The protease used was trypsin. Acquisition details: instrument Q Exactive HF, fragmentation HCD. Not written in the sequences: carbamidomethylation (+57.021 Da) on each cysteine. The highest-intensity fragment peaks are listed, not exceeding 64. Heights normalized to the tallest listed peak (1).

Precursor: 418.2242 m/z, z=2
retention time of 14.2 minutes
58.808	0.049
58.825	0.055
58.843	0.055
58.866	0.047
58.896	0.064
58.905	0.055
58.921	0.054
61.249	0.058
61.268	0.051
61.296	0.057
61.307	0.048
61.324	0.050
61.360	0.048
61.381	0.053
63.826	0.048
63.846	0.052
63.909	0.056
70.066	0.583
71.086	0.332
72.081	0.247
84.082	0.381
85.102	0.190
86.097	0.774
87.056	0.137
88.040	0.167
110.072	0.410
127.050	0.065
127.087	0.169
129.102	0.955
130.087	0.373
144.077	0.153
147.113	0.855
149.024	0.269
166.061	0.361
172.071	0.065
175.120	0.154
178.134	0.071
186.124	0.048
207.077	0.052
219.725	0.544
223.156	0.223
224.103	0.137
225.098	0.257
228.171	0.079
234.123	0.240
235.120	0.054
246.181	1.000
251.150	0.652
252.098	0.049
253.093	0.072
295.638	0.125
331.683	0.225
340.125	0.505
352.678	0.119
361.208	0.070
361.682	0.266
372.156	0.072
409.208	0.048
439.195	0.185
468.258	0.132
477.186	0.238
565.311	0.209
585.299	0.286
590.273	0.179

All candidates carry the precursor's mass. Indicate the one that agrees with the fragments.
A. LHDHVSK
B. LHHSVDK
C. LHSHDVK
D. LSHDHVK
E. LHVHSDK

Answer: C (LHSHDVK). The b and y ions that match come to 4 for A, 5 for B, 8 for C, 5 for D and 4 for E.

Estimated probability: 99%
Ion assignments: 147.113 [y1+], 246.181 [y2+], 361.208 [y3+], 585.299 [y5+], 361.682 [y6++], 251.150 [b2+], 590.273 [b5+], 295.638 [b5++], 129.102 [y1-H2O+], 130.087 [y1-NH3+], 228.171 [y2-H2O+], 352.678 [y6-H2O++], 223.156 [a2+], 225.098 [internal-HS], 253.093 [internal-HD], 340.125 [internal-SHD], 439.195 [internal-SHDV], 477.186 [internal-HSHD], 72.081 [V immonium], 84.082 [K-NH3 immonium], 86.097 [L/I immonium], 88.040 [D immonium], 110.072 [H immonium]